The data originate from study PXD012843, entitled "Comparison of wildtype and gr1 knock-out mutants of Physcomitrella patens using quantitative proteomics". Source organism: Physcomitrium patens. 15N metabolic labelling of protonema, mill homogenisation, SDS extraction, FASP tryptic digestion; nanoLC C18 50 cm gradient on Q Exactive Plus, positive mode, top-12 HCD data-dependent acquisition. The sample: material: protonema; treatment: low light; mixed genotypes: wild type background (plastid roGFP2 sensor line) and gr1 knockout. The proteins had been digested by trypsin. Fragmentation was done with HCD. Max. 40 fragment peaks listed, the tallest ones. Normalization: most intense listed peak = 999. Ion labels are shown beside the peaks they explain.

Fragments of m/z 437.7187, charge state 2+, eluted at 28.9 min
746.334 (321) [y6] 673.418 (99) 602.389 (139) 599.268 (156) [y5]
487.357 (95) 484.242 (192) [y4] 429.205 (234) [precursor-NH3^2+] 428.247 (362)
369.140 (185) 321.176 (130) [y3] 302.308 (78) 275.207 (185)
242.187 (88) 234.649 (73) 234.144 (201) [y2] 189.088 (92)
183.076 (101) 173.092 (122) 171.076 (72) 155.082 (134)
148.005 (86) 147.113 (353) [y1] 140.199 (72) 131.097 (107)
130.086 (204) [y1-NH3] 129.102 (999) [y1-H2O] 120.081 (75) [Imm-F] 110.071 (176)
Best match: KFDYSSK - very strong, 99%
Chemical formula: C40H59N9O13; Monoisotopic mass: 873.4232 Da; Precursor mass error: -0.4 ppm; Matched intensity: 56%; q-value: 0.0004; Precursor neutral mass: 873.423 Da